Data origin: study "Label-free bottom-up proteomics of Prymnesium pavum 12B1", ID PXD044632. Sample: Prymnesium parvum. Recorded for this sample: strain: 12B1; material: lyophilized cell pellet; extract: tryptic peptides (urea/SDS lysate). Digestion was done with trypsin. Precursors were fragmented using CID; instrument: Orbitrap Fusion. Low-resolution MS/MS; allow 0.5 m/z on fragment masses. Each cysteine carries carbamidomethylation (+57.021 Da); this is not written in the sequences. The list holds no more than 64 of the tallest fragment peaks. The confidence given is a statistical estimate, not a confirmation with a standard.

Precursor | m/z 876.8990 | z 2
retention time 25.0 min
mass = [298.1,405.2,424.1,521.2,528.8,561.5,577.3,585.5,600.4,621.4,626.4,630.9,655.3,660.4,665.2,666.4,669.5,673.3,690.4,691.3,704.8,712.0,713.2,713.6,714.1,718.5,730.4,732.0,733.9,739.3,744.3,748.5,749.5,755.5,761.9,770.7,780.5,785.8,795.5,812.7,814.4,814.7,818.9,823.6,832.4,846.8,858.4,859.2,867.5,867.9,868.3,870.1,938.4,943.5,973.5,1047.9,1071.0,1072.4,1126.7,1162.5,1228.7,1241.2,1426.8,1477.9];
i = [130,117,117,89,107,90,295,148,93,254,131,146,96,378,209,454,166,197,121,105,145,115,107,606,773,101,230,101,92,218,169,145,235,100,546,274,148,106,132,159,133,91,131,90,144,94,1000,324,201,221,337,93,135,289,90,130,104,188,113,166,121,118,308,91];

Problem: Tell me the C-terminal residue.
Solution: Lysine, i.e. K.

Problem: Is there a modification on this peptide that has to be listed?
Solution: No, nothing to report.

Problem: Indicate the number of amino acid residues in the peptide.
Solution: A total of 16 residues.

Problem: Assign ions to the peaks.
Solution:
405.2: y3
621.4: y5
714.1: y13(2+)
749.5: y6
761.9: y14-H2O(2+)
867.5: b9
868.3: p-H2O(2+)
943.5: y8
1426.8: y13
1477.9: b14

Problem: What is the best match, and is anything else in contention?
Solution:
1. VLNPGAEEGHQSEEEK (confidence 99%)

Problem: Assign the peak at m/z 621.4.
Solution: m/z 621.4 is y5: the last 5 residues (SEEEK), charge 1+.

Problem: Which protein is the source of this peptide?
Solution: Protein kinase domain-containing protein (AB1Y20_003162, A0AB34JDT4), residues 346 to 361.

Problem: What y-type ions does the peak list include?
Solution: y3, y5, y6, y8 and y13.